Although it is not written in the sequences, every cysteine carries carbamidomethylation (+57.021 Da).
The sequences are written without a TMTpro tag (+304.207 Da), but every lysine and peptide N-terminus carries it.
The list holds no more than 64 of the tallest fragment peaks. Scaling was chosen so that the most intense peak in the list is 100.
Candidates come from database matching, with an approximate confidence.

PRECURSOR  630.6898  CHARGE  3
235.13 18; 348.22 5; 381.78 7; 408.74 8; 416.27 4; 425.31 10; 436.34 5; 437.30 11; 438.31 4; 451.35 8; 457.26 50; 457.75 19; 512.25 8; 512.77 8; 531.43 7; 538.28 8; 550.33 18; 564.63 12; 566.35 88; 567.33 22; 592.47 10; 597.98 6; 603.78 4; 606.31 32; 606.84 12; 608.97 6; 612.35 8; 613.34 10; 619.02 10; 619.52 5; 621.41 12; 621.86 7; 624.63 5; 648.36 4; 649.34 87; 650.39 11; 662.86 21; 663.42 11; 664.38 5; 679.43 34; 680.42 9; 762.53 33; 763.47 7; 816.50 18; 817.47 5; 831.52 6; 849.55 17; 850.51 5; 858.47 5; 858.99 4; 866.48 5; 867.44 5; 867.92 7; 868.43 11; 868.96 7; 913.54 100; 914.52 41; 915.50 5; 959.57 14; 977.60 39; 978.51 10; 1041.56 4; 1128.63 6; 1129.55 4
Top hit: TSGVLSQPHLPFFR
Confidence: 99%
Molecular formula: C82[13C]7H137N21[15N]2O22
Calculated mass: 1889.0484 Da
Share of listed intensity explained: 77%
Bond coverage: 10 of 13
Protein: Dual specificity mitogen-activated protein kinase kinase 7 (MAP2K7, O14733)
Taxon: Homo sapiens
Peak labels: 235.13: y3²⁺ | 566.35: y4 | 679.43: y5 | 816.50: y6 | 913.54: y7 | 457.26: y7²⁺ | 1041.56: y8 | 1128.63: y9 | 550.33: b3 | 649.34: b4 | 762.53: b5 | 849.55: b6 | 425.31: b6²⁺ | 977.60: b7 | 538.28: b8²⁺ | 606.31: b9²⁺ | 662.86: b10²⁺ | 858.47: b13²⁺ | 451.35: y3-H2O | 612.35: y10-H2O²⁺ | 831.52: b6-H2O | 959.57: b7-H2O | 408.74: y6²⁺ or y10-H2O³⁺ | 621.41: y10²⁺ or a4 | 567.33: y4 13C | 650.39: b4 13C | 680.42: y5 13C | 763.47: b5 13C | 817.47: y6 13C | 850.51: b6 13C | 914.52: y7 13C | 978.51: b7 13C | 1129.55: y9 13C

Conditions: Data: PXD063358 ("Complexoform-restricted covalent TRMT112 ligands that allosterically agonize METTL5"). The sample was obtained from Homo sapiens. Recorded for this sample: strain: Ramos; material: cells; extract: streptavidin enrichment of probe-labelled proteins (protein-directed ABPP); method: TMT multiplex, MS3, Orbitrap; multiplexed conditions: DMSO or competitors FWG-1A, FWG-1B, FWG-2A, FWG-2B (50 µM, 3 h) followed by alkyne probes FWG-3A, FWG-3B, FWG-4A, FWG-4B (10 µM, 1 h); fraction: 01. Digestion: trypsin. MS/MS fragmentation: CID. Fragment m/z values are accurate only to about 0.5.